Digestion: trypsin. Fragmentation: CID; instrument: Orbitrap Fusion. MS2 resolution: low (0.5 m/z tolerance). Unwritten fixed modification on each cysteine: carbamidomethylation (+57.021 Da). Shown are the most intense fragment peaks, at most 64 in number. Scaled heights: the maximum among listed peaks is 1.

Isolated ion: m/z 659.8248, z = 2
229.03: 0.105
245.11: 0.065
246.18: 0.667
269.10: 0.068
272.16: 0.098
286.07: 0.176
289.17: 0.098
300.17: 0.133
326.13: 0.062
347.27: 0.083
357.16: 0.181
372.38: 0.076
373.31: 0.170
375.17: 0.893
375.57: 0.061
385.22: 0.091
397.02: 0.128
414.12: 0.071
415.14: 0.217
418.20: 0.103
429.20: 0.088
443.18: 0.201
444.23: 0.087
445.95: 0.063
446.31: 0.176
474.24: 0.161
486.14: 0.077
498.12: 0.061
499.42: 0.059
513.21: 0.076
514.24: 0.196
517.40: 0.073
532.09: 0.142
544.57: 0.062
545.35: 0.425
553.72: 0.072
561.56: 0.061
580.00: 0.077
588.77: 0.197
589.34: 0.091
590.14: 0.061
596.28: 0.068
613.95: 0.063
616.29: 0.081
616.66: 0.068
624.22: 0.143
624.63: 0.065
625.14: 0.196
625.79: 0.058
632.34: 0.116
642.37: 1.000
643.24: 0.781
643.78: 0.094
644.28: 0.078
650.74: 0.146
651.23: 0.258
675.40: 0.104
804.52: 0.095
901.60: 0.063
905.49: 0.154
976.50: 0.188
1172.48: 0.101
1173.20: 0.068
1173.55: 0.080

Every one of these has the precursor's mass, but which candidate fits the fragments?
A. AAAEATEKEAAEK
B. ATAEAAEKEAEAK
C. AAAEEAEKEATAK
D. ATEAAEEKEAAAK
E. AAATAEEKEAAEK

Answer: A
Ion types: b and y; matched: 13 for A, 11 for B, 5 for C, 6 for D and 10 for E.

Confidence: 99%
Fragment assignments: 347.27 y3 +AEK | 418.20 y4 +A | 675.40 y6 +KE | 804.52 y7 +E | 905.49 y8 +T | 976.50 y9 +A | 588.77 y11^2+ +AE | 624.22 y12^2+ +A | 414.12 b5 | 901.60 b9 | 1172.48 b12 +AAE | 650.74 precursor-H2O^2+